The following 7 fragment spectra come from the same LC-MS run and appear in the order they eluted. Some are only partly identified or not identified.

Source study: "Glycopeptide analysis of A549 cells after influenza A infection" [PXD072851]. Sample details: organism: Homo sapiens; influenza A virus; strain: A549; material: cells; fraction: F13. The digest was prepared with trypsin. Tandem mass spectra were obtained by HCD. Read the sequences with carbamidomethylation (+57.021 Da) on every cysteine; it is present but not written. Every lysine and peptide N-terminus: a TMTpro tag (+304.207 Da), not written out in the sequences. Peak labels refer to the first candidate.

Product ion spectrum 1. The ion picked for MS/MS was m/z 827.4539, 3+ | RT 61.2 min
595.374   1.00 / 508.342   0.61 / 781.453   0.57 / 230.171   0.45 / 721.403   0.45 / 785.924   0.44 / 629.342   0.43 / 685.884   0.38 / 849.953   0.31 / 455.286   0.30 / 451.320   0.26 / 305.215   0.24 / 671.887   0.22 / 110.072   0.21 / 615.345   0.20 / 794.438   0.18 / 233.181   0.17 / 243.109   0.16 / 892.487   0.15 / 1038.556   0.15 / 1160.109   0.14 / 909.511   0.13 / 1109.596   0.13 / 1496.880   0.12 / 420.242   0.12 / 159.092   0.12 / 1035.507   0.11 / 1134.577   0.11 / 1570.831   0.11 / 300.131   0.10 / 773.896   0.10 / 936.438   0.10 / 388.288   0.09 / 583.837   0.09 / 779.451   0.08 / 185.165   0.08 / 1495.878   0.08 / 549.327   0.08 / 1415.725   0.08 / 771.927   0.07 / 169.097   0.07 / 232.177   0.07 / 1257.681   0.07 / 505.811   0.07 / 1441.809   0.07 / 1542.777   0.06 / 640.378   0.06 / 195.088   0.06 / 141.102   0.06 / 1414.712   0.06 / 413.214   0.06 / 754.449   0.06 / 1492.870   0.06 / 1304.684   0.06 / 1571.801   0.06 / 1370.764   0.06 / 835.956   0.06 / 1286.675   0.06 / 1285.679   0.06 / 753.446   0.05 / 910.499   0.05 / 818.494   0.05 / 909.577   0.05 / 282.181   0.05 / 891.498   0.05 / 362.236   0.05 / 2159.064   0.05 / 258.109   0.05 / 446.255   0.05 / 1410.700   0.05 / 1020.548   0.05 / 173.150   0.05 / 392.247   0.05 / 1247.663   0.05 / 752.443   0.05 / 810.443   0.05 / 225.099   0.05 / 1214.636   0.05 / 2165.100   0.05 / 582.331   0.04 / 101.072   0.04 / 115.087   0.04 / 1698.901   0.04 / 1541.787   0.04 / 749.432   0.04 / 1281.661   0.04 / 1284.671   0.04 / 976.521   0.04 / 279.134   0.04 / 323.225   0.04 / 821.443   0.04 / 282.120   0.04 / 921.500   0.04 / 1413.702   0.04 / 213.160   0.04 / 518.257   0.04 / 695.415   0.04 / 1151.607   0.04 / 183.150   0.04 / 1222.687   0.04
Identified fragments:
595.374: y3
508.342: y2
781.453: y4
721.403: b8^2
785.924: b9^2
629.342: b6^2
685.884: b7^2
849.953: b10^2
455.286: b3^2
451.320: y1
305.215: tag ion
892.487: y5-NH3
1038.556: y6
909.511: y5
1109.596: y7
159.092: W immonium
1570.831: b9
549.327: b5^2
1257.681: b6
505.811: b4^2
1441.809: b8
1370.764: b7
891.498: y5-H2O
362.236: b1
258.109: internal EQ
446.255: y5-H2O^2
1020.548: y6-H2O
101.072: Q immonium
1698.901: b10
821.443: parent-NH3^3
1222.687: y8
What it could be:
#1 GKDTSCLAEQWSGK selected as M+1 - almost certain
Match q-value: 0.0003

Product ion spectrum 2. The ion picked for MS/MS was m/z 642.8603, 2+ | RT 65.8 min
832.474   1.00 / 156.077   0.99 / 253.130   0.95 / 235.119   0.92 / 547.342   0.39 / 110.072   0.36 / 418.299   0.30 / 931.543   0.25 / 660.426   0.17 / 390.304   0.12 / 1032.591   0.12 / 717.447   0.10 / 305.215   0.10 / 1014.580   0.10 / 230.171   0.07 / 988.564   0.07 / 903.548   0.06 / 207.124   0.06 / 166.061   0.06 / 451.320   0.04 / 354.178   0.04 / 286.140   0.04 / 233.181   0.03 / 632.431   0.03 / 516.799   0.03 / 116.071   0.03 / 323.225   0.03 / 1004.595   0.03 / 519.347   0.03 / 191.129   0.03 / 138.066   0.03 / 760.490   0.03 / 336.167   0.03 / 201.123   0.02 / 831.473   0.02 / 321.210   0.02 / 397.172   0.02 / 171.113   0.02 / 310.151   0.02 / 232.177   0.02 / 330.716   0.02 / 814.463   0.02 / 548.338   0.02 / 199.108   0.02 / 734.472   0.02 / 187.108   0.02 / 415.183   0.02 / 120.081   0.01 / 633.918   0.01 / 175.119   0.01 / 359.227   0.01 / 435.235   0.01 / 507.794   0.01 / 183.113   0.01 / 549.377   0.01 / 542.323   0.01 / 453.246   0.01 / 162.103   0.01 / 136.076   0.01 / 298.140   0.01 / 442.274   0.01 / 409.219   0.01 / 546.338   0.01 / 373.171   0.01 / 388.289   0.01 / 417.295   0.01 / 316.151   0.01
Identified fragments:
832.474: b5
156.077: y1
253.130: y2
235.119: y2-H2O
547.342: b2
110.072: H immonium
418.299: b1
931.543: b6
660.426: b3
390.304: a1
1032.591: b7
717.447: b4
305.215: tag ion
1014.580: b7-H2O
903.548: a6
354.178: y3
286.140: internal LGD
632.431: a3
1004.595: a7
519.347: a2
138.066: y1-H2O
336.167: y3-H2O
201.123: internal VT
171.113: internal LG
814.463: b5-H2O
199.108: internal TP
415.183: internal ELGD
435.235: y4-H2O
183.113: internal VT-H2O
453.246: y4
298.140: internal DVT-H2O
373.171: internal GDVT
316.151: internal DVT
What it could be:
#1 IELGDVTPH - almost certain
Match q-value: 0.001

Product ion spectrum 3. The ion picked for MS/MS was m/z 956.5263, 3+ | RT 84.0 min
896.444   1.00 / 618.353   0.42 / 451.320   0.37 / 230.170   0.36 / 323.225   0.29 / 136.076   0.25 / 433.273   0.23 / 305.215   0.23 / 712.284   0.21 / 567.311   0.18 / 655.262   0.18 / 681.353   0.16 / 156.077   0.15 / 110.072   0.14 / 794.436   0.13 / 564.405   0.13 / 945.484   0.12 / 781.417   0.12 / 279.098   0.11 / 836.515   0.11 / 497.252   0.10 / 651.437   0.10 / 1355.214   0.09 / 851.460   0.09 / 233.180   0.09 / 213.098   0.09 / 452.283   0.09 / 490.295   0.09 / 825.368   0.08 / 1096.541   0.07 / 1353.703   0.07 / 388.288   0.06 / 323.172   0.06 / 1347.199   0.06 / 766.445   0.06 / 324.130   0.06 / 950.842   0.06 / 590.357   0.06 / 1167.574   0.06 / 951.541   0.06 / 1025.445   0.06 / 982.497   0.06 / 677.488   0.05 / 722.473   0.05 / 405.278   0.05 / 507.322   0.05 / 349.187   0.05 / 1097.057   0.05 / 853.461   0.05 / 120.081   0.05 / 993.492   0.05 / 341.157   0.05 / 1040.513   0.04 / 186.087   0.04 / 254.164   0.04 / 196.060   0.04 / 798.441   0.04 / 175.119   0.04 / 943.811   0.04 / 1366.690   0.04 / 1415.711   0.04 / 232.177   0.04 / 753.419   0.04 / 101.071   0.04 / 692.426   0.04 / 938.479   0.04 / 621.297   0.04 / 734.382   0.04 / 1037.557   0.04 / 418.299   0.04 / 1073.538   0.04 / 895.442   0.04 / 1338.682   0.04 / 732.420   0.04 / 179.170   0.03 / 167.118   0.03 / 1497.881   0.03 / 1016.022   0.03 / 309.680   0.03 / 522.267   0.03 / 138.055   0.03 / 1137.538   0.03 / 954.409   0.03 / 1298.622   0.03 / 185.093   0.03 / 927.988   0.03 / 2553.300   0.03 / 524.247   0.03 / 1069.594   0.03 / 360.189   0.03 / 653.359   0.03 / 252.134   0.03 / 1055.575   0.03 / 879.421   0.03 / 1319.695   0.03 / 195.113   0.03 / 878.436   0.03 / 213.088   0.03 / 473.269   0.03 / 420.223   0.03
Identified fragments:
451.320: y1
305.215: tag ion
567.311: b2
681.353: b3
794.436: b4
564.405: y2
836.515: y5
651.437: y3
851.460: b5
452.283: b1
1096.541: b7
766.445: a4
1167.574: b8
951.541: y6
982.497: b6
722.473: y4
120.081: F immonium
692.426: y7^2
1497.881: y8
1016.022: b13^2
1298.622: b9
653.359: a3
What it could be:
#1 FDNIGMNAMANKDNASLK selected as M+1 - highly likely
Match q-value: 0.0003

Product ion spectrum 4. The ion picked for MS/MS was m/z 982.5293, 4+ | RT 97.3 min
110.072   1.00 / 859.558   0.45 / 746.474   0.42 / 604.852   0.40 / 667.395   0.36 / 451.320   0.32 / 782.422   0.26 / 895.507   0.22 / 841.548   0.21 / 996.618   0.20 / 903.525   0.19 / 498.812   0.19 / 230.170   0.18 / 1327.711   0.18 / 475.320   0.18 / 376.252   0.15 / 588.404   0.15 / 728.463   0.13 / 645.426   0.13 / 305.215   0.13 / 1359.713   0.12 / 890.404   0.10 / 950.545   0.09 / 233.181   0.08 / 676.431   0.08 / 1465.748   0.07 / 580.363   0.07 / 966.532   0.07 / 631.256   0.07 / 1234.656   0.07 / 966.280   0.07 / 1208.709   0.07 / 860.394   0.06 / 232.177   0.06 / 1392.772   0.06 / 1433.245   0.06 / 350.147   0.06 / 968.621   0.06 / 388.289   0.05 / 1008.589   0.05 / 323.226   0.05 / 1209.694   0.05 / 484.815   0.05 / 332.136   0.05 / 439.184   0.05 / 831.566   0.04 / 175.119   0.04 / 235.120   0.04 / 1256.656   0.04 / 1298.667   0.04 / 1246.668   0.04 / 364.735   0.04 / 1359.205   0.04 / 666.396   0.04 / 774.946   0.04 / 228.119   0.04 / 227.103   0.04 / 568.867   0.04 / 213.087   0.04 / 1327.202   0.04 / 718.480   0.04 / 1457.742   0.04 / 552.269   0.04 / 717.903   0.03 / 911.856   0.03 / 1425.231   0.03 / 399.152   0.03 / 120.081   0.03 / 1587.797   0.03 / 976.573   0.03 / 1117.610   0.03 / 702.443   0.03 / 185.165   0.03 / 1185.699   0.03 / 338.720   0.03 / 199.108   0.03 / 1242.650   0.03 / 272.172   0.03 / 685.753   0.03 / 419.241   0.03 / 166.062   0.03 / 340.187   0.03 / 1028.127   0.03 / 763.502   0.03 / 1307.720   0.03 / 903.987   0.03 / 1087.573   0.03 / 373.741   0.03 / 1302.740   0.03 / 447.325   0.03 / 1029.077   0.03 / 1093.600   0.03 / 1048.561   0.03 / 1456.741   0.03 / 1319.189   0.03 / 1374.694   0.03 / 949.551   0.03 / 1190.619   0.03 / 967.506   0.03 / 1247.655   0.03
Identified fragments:
110.072: H immonium
859.558: b6
746.474: b5
604.852: b9^2
667.395: y3
451.320: y1
782.422: y4
895.507: y5
841.548: b6-H2O
996.618: b7
498.812: b7^2
1327.711: y18-CH4SO^2 isotope
475.320: b2
376.252: b1
588.404: b3
728.463: b5-H2O
645.426: b4
305.215: tag ion
1359.713: y18^2 isotope
580.363: y2
350.147: internal HPD
968.621: a7
1008.589: y6
439.184: internal PDPE
831.566: a6
235.120: internal HP
1359.205: y18^2
227.103: internal PE
213.087: internal PD
1327.202: y18-CH4SO^2
718.480: a5
552.269: internal PDPEI
717.903: b11^2
199.108: internal PE-CO
1242.650: y8
340.187: internal PEI
447.325: a2
1048.561: b23^3
1456.741: y20-NH3^2
What it could be:
#1 AVLGTIHPDPEIEESKQETSM[+15.9949]ILDSEK selected as M+2 - about even
#2 AVLGTIHPDPEIEESKQ[+0.9840]ETSM[+15.9949]ILDSEK selected as M+1 - about even

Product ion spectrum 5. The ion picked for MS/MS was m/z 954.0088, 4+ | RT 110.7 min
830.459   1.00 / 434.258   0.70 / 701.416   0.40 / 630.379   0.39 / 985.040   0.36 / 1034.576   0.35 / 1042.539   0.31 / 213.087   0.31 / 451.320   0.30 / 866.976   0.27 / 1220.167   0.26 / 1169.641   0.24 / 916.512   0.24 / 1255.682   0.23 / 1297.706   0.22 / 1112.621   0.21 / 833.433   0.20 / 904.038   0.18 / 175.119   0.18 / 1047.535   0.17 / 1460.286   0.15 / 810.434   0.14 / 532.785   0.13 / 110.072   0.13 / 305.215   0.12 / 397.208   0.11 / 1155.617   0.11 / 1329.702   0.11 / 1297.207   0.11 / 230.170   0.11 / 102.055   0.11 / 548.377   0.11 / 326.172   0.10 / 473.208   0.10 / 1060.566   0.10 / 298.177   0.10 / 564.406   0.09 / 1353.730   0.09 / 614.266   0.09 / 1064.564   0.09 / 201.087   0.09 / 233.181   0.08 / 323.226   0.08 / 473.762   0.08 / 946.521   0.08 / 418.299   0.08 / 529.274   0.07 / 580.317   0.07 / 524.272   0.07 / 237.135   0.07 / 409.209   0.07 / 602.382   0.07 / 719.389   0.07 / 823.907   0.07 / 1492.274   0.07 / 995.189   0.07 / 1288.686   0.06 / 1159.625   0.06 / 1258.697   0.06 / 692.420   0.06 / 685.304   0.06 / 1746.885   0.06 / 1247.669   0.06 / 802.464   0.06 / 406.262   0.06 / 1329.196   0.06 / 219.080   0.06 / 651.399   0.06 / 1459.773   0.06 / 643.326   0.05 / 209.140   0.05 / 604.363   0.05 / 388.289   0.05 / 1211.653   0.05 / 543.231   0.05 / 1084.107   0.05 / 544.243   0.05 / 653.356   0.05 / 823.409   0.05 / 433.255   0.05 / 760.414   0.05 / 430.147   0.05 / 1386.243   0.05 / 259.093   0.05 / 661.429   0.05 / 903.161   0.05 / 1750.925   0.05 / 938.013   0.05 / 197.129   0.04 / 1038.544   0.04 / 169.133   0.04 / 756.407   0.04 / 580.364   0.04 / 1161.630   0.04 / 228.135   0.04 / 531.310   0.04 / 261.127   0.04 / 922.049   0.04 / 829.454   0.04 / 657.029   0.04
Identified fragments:
830.459: b5
434.258: b1
701.416: b4
630.379: b3
985.040: y17^2
1034.576: y18^2
1042.539: b7
213.087: internal PD
866.976: y15^2
1220.167: y22^2
1169.641: y21^2
916.512: y16^2
1255.682: y23^2
1297.706: y24-CH4SO^2 isotope
1112.621: y20^2
175.119: y1
1047.535: y9-NH3
810.434: y14^2
532.785: y9^2
110.072: H immonium
305.215: tag ion
397.208: internal PVAE
1155.617: b8
1329.702: y24^2 isotope
1297.207: y24-CH4SO^2
102.055: E immonium
326.172: internal PDI
473.208: internal PDIM[+15.9949]
1064.564: y9
201.087: internal AE
529.274: y4
524.272: y9-NH3^2
237.135: internal VH
602.382: a3
1288.686: y11-NH3
802.464: a5
406.262: a1
1329.196: y24^2
219.080: internal M[+15.9949]A
209.140: internal VH-CO
1211.653: y22-NH3^2
1084.107: y19^2
544.243: internal PDIM[+15.9949]A
653.356: y11^2
197.129: internal PV
169.133: internal PV-CO
531.310: b2
261.127: internal IM[+15.9949]
657.029: y17^3
What it could be:
#1 EPVAEPDIM[+15.9949]ATNGVVHVITNVLQPPANRPQER selected as M+1 - almost certain
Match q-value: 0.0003

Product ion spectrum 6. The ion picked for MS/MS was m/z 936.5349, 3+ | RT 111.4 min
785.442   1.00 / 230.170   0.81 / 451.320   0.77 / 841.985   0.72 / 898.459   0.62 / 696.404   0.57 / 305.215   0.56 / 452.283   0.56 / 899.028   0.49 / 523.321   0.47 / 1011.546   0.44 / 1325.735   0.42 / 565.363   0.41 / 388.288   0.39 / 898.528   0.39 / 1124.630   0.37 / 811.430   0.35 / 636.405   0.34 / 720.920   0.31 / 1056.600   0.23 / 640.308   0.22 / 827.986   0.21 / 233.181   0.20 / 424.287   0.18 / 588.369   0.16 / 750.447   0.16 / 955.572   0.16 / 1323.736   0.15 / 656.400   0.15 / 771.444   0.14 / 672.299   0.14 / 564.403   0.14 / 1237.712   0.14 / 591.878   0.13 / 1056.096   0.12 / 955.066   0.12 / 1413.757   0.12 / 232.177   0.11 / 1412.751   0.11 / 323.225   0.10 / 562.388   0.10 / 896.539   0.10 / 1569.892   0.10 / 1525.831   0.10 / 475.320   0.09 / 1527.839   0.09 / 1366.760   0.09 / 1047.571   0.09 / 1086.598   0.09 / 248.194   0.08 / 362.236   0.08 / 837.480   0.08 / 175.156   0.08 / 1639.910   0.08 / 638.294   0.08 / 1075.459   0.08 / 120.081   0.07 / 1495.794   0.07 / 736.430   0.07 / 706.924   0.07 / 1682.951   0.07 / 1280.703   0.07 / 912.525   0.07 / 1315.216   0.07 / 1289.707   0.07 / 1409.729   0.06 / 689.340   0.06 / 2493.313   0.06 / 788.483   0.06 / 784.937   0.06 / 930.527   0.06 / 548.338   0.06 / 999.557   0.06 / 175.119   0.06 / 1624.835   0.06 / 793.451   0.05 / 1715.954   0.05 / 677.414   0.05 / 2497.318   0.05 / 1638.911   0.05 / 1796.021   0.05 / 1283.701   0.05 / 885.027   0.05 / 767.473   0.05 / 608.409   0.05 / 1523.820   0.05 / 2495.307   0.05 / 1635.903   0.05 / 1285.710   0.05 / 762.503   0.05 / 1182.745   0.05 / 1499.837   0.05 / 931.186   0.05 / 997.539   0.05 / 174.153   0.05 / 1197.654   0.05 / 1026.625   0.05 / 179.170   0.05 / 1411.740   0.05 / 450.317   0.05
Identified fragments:
785.442: b8^2
451.320: y1
841.985: b9^2
898.459: y5
696.404: y3
305.215: tag ion
452.283: b1
899.028: b10^2 isotope
523.321: b2
1011.546: y6
565.363: y2
898.528: b10^2
1124.630: y7
811.430: y4
636.405: b3
720.920: b7^2
1056.600: b13^2 isotope
424.287: a1
750.447: b4
955.572: b11^2 isotope
656.400: b6^2
1237.712: y8
591.878: b5^2
1056.096: b13^2
955.066: b11^2
1366.760: y9
120.081: F immonium
1495.794: y10
1682.951: b9
930.527: parent-NH3^3
548.338: y2-NH3
1624.835: y11
608.409: a3
1182.745: b5
What it could be:
#1 FAINKEEEILLSDMNK selected as M+1 - almost certain
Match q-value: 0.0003

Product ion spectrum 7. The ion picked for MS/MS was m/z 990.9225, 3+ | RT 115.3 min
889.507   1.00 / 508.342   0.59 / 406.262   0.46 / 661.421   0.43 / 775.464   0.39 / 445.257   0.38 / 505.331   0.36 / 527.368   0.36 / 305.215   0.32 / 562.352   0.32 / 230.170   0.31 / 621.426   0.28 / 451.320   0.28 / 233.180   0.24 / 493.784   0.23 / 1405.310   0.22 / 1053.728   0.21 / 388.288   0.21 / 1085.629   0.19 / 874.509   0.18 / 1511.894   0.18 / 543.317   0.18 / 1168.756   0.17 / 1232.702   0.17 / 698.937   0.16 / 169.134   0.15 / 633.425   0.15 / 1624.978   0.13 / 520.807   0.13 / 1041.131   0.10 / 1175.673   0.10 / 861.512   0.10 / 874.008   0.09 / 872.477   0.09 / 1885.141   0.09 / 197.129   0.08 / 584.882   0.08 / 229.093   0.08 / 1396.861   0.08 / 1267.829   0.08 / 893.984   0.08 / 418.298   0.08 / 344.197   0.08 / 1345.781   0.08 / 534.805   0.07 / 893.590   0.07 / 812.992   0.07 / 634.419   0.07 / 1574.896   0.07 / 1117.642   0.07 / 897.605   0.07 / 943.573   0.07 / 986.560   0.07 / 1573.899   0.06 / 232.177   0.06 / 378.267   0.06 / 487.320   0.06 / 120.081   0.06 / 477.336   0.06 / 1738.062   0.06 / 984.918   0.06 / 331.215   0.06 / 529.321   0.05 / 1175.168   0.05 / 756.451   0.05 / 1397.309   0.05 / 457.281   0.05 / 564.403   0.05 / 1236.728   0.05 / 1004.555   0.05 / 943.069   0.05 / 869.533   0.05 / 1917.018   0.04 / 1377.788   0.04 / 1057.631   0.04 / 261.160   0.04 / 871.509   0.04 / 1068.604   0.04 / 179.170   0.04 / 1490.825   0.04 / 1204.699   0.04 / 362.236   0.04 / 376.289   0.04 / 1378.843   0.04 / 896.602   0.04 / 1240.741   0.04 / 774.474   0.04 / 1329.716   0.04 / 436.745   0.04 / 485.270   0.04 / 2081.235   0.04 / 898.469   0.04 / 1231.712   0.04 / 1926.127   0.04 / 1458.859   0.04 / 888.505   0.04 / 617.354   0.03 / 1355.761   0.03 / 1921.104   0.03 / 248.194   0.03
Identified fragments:
889.507: b6
508.342: y2
406.262: b1
661.421: b4
775.464: b5
505.331: b2
527.368: y4^2
305.215: tag ion
562.352: b3
621.426: y3
451.320: y1
1053.728: y4
1085.629: b8
1511.894: y8
1168.756: y5
1232.702: b9
698.937: y7^2
169.134: internal PV-CO
633.425: a4
1624.978: y9
1041.131: y13^2
1175.673: b16^2 isotope
861.512: a6
872.477: b6-NH3
1885.141: y11
197.129: internal PV
584.882: y5^2
229.093: internal NN
1396.861: y7
1267.829: y6
344.197: internal PVF
1345.781: b10
812.992: y9^2
634.419: y6^2
1574.896: b12 isotope
943.573: y11^2 isotope
986.560: b7
1573.899: b12
378.267: a1
487.320: b2-H2O
120.081: F immonium
477.336: a2
1738.062: y10
984.918: parent-NH3^3
1175.168: b16^2
756.451: y8^2
457.281: internal PVFL
943.069: y11^2
869.533: y10^2
1917.018: b15
1057.631: a8
261.160: internal FL
1068.604: b8-NH3
1204.699: y16^2
2081.235: y13
1231.712: b17^2
1458.859: b11
What it could be:
#1 TVGVNNPVFLLDEVDKLGK selected as M+1 - almost certain
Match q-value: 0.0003